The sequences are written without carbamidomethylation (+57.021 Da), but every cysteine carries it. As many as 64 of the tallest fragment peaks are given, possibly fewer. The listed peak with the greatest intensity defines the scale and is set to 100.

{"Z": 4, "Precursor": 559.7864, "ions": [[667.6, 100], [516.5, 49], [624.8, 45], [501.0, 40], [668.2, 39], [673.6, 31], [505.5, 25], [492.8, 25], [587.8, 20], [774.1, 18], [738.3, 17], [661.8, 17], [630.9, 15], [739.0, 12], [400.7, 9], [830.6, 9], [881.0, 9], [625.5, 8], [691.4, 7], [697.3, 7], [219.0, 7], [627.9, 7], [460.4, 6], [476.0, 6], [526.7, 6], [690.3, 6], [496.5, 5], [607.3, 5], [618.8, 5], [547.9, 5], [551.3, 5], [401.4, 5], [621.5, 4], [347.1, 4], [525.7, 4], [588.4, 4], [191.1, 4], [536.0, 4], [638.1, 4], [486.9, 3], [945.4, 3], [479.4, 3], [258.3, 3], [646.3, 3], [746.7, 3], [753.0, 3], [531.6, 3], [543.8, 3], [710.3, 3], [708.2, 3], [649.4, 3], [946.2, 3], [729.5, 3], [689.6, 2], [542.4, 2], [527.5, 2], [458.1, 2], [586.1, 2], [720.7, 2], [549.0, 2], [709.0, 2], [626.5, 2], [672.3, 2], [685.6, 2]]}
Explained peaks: 400.7 (y7 2+), 621.5 (y12 2+), 738.3 (y14 2+), 492.8 (y14 3+), 774.1 (y15 2+), 516.5 (y15 3+), 830.6 (y16 2+), 881.0 (y17 2+), 587.8 (y17 3+), 630.9 (y18 3+), 673.6 (y19 3+), 219.0 (b2), 347.1 (b3), 690.3 (b6), 661.8 (b13 2+), 191.1 (a2)
Ranking:
1) FAQETIAPHAAAIDASNHFPK | high
Chemical formula: C101H150N28O30
Calculated mass: 2235.1073 Da
Precursor mass error: +4.1 ppm
Intensity explained: 37%
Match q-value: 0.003
Organism: Oryza sativa
Order not fixed by the main ion series: F1-A2, P8-H9, A10-I13, A15-K21

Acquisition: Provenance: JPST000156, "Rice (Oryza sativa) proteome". The sample was prepared from Oryza sativa. The sample: material: undifferentiated cultured cells; extract: tryptic digest; fraction: IEF fraction 4. Proteolysis: trypsin. Acquired on LTQ Orbitrap. Fragment tolerance: 0.5 m/z.